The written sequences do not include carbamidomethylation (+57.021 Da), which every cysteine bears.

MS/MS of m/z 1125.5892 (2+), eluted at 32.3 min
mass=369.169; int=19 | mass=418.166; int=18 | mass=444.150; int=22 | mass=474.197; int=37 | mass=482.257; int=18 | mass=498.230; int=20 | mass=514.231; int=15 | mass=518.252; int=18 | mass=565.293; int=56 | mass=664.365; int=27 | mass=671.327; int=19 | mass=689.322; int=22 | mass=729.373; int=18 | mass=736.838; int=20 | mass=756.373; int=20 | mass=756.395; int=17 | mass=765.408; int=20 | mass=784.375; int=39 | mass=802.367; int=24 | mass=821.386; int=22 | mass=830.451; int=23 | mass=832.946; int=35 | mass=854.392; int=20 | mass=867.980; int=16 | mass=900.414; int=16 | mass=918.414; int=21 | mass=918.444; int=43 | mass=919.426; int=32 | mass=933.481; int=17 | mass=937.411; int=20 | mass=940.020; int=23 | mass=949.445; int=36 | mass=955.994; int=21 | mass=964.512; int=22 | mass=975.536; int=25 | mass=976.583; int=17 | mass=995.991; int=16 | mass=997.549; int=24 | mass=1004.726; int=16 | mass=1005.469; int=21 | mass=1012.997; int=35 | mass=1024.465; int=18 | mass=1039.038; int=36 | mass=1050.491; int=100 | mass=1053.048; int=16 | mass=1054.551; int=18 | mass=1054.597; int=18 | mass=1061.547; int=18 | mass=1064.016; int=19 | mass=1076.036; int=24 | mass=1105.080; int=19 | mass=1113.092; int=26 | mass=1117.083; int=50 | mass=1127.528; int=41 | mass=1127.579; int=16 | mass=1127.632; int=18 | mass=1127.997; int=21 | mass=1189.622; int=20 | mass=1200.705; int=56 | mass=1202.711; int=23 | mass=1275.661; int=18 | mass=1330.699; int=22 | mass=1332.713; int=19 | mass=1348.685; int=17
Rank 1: LICEATNFTPKPITVSW[Dioxidation]LK (very likely, 85%)
Modified residues: dioxidation on W17 | Monoisotopic mass: 2249.1766 Da | Precursor error: -5.7 ppm | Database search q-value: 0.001 | From protein: Immunoglobulin heavy constant mu (Ighm, P01872) | Protein's organism: Mus musculus
Identified fragments: 498.230 -> b4-H2O; 565.293 -> y4; 664.365 -> y5; 765.408 -> y6; 784.375 -> b7-H2O; 802.367 -> b7; 867.980 -> y15++; 949.445 -> b8; 975.536 -> y8; 995.991 -> b17++; 1050.491 -> b9; 1117.083 -> precursor-NH3++; 1200.705 -> y10; 1275.661 -> b11

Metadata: The sample under study is from Mus musculus. Sample conditions: material: spleen macrophages; health: beta-thalassemia; genotype: Hbbth3/+ (heterozygous beta1/beta2 globin deletion). The peptides result from digestion with trypsin. Mass spectrometer used: timsTOF Pro 2.